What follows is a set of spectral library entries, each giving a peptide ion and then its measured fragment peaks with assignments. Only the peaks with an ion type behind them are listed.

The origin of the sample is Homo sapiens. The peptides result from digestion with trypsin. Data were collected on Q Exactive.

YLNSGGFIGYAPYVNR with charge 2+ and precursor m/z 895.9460
136.076	668	imm. Y
175.119	368	y1
249.161	301	a2
277.156	159	b2
648.349	433	y5
719.381	318	y6
882.447	198	y7
939.469	999	y8
1052.557	450	y9
1072.524	167	b10
1256.629	196	y11
1313.670	299	y12
1400.694	239	y13
1514.753	223	y14
ID confidence: 99%

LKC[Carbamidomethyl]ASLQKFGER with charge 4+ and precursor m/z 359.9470
101.071	136	imm. Q
102.055	155	imm. E
112.087	56	imm. R-NH3
120.081	489	imm. F
133.043	122	imm. C(cam)
158.093	57	y1-NH3
173.128	250	internal SL-CO
175.119	503	y1
201.123	115	internal SL
204.081	55	internal C[Carbamidomethyl]A-CO
232.074	76	internal C[Carbamidomethyl]A
242.151	58	internal LQ
242.187	58	b2
276.169	82	internal KF
304.162	63	y2
318.677	104	y5++
319.107	106	internal C[Carbamidomethyl]AS
373.700	379	y6-H2O++
374.194	459	y6-NH3++
402.215	85	b3
439.246	75	y7++
441.902	69	y11+++
447.204	62	internal KC[Carbamidomethyl]AS
482.762	82	y8++
491.227	65	y4-NH3
508.250	999	y4
542.279	74	b5-H2O
560.286	97	b5
589.785	56	y10-NH3++
598.294	74	y10++
636.346	489	y5
747.377	72	y6-NH3
764.403	159	y6
ID confidence: 99%

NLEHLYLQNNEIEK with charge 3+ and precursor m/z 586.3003
129.102	710	y1-H2O
130.087	335	y1-NH3
136.076	932	imm. Y
147.113	610	y1
200.140	785	a2
228.135	219	b2
229.095	147	internal NN
249.099	227	internal EH-H2O
251.152	93	internal HL
258.145	409	y2-H2O
267.109	355	internal EH
276.155	368	y2
358.135	345	internal NNE
362.181	99	internal LEH-H2O
380.192	332	internal LEH
389.239	479	y3
494.234	434	b4
518.284	241	y4
579.324	242	a5
590.301	218	b5-NH3
607.319	808	b5
632.330	310	y5
729.345	261	y6-NH3
746.369	999	y6
753.362	277	b6-NH3
770.382	998	b6
856.409	92	y7-H2O
857.402	755	y7-NH3
874.422	407	y7
883.469	274	b7
987.510	240	y8
ID confidence: 99%